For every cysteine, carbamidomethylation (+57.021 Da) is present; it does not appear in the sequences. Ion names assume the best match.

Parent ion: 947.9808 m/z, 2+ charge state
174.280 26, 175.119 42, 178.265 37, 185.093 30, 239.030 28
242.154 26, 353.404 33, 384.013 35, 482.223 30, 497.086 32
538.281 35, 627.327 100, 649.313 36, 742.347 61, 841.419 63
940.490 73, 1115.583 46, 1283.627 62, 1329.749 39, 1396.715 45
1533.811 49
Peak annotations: 175.119 -> y1 | 627.327 -> y5 | 742.347 -> y6 | 841.419 -> y7 | 940.490 -> y8 | 1283.627 -> y11 | 1396.715 -> y12 | 242.154 -> b2 | 482.223 -> b4-NH3
Best candidate: LQQELDDLVVDLD[-18.0106]NQR [fair]
Neutral mass: 1893.947 Da

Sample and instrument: The study's record names Homo sapiens and Mus musculus. Conditions of this sample: material: testis lysate; treatment: anti-WSB2 pull-down. Protein digestion was performed with trypsin. For these measurements the instrument was Orbitrap Fusion Lumos. Fragments with a clear isotope pattern were recalculated as singly charged ions.